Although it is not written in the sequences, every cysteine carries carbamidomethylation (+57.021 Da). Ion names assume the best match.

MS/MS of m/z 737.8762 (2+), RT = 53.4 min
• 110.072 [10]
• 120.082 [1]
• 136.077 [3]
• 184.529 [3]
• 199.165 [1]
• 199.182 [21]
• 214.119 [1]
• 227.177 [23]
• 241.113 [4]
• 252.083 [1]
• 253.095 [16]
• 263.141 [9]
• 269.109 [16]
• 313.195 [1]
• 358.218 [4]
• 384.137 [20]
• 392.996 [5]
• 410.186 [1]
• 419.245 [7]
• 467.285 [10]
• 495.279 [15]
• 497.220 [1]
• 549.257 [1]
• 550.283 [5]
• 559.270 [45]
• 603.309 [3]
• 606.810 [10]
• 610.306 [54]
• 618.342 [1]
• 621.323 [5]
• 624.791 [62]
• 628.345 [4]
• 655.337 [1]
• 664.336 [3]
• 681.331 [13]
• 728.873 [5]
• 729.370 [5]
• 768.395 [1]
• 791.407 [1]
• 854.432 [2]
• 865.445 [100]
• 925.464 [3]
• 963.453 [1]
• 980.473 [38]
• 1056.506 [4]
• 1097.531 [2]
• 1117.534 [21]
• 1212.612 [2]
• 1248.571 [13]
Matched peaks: y2 +PF at 263.141, y3 +R at 419.245, y4 +M at 550.283, y5 +A at 621.323, y6 +F at 768.395, y7 +P at 865.445, y8 +D at 980.473, y9 +H at 1117.534, y9++ at 559.270, y10 +M at 1248.571, y10++ at 624.791, y11++ +I at 681.331, b2 +II at 227.177, b3 +M at 358.218, b4 +H at 495.279, b5 +D at 610.306, b7 +PF at 854.432, b8 +A at 925.464, b9 +M at 1056.506, b10 +R at 1212.612, b10++ at 606.810, b11++ +P at 655.337, y8-NH3 at 963.453, a2 at 199.182, a4 at 467.285, prec-H2O++ at 728.873, int. MH-CO at 241.113, int. HD at 253.095, int. MH at 269.109, int. MHD at 384.137, int. IMHD at 497.220, int. PFAMR at 603.309, immonium H at 110.072, immonium F at 120.082, prec-H2O++ isotope at 729.370
Matches:
  IIMHDPFAMRPF (0.99)
Mods: none; Elemental formula: C69H103N17O15S2; Explained intensity: 95%; Bond coverage: 11 of 11; Neutral mass: 1473.738 Da

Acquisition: The sample analysed here came from Homo sapiens. Dissociation method: HCD.